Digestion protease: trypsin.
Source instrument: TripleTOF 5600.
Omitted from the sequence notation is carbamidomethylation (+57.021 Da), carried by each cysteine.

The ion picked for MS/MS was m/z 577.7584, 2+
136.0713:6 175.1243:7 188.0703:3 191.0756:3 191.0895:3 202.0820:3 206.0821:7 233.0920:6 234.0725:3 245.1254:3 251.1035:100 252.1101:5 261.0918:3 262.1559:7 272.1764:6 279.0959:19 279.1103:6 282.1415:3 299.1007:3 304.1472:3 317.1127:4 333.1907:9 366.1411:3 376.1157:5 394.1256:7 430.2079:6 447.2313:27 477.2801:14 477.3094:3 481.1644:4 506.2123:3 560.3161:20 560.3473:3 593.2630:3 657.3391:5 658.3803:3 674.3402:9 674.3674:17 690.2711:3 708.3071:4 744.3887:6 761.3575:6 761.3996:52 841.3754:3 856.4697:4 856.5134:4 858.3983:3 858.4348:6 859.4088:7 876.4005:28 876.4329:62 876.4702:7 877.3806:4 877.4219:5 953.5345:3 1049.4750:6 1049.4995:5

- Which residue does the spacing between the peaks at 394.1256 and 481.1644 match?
  Difference 87.0388, in line with serine (S) (residue mass 87.0320).

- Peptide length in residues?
  It has 10 residues.

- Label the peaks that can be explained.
  - y2, 262.16
- y3, 333.19
- y4, 447.23
- y5, 560.32
- y6, 674.37
- y7, 761.40
- y8, 876.43
- b2, 279.10
- b3, 394.13
- b4, 481.16
- y2-NH3, 245.13
- y4-NH3, 430.21
- y6-NH3, 657.34
- y8-H2O, 858.40
- y8-NH3, 859.41
- b2-H2O, 261.09
- b3-H2O, 376.12
- b6-H2O, 690.27
- a2, 251.10
- internal-DSN-H2O, 299.10
- internal-DSN, 317.11

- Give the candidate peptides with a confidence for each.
  DYDSNLNASR - high

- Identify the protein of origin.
  Inositol 1,4,5-trisphosphate-gated calcium channel ITPR3 (ITPR3, Q14573), residues 814 to 823.

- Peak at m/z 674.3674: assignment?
  Identity of m/z 674.3674: y6 - the last 6 residues (NLNASR), charge 1+.

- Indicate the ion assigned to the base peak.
  The ion a2 accounts for m/z 251.1035: the first 2 residues (DY), charge 1+, minus CO.